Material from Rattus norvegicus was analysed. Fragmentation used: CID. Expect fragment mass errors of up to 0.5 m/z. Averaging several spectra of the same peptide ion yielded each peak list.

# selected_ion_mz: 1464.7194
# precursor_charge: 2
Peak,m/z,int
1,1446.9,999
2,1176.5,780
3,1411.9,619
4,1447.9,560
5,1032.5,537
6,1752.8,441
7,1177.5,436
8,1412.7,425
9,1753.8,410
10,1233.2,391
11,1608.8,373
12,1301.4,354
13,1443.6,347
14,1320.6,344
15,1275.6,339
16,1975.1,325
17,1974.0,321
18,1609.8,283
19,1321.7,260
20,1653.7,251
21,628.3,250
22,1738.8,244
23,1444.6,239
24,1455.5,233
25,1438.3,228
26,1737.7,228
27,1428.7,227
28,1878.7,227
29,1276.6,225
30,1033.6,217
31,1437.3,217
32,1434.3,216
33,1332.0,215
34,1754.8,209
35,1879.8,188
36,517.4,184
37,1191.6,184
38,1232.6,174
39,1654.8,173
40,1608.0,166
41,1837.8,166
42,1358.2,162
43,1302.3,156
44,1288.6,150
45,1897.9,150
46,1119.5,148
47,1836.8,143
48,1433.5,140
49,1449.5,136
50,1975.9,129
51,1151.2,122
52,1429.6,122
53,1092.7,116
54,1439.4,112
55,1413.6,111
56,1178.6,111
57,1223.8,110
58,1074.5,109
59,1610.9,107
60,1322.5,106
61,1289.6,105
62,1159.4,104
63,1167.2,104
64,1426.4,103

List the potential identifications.
* LTLHYPTEHVEFWVGSPSTTEGWVR 99%

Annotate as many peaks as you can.
y11	1176.5
y9	1032.5
b14	1752.8
y11 isotope	1177.5
b14 isotope	1753.8
y14	1608.8
y22^2	1301.4
b11	1320.6
y12	1275.6
y17 isotope	1975.1
y17	1974.0
y14 isotope	1609.8
b11 isotope	1321.7
b13	1653.7
b5	628.3
y15 isotope	1738.8
p-H2O^2	1455.5
y15	1737.7
y12 isotope	1276.6
y9 isotope	1033.6
b10	1191.6
y21^2	1232.6
b13 isotope	1654.8
y16 isotope	1837.8
y10	1119.5
y16	1836.8
y20^2	1151.2
b9-H2O	1074.5
y11-NH3	1159.4

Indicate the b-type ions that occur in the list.
b5, b10, b11, b13 and b14.